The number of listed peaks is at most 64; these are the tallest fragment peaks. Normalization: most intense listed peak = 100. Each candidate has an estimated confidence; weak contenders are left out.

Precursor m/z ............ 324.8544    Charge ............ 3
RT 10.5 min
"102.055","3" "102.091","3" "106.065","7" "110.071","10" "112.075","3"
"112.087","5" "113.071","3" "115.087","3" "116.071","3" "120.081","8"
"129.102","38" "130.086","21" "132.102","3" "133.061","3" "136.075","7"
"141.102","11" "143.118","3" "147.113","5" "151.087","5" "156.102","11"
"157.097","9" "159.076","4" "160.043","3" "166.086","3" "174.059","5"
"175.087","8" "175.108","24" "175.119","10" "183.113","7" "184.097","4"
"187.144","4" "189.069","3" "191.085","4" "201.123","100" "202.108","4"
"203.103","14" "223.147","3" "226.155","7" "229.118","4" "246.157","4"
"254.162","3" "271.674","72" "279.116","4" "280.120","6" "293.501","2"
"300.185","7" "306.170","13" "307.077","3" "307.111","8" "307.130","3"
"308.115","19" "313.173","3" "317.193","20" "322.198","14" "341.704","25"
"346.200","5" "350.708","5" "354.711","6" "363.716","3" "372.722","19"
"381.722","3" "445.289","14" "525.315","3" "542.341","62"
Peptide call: DITTPKAAR
Est. probability: 0.99
Next best: nothing close
PTMs: none; Calculated mass: 971.5400 Da; Mass error: +1.4 ppm; Explained intensity: 54%; Protein: PC4 and SFRS1-interacting protein (PSIP1, O75475); Organism: Homo sapiens
Fragment ions: {"y1": 175.119, "y2": 246.157, "y3": 317.193, "y4": 445.289, "y4 2+": 223.147, "y5": 542.341, "y5 2+": 271.674, "y6 2+": 322.198, "y7 2+": 372.722, "b2": 229.118, "y5-NH3": 525.315, "y7-H2O 2+": 363.716, "a2": 201.123, "int. TT-CO": 175.108, "int. TT": 203.103, "int. PK": 226.155, "Imm-R-NH3": 112.087}

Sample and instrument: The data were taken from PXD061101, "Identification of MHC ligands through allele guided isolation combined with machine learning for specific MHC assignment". The sample originates from Homo sapiens. Sample conditions: strain: LP-1; material: cell line MHC class I immunopeptides; extract: 35% acetonitrile C18 elution. The samples were not digested with a protease. Spectra were acquired by HCD fragmentation; the instrument was Q Exactive.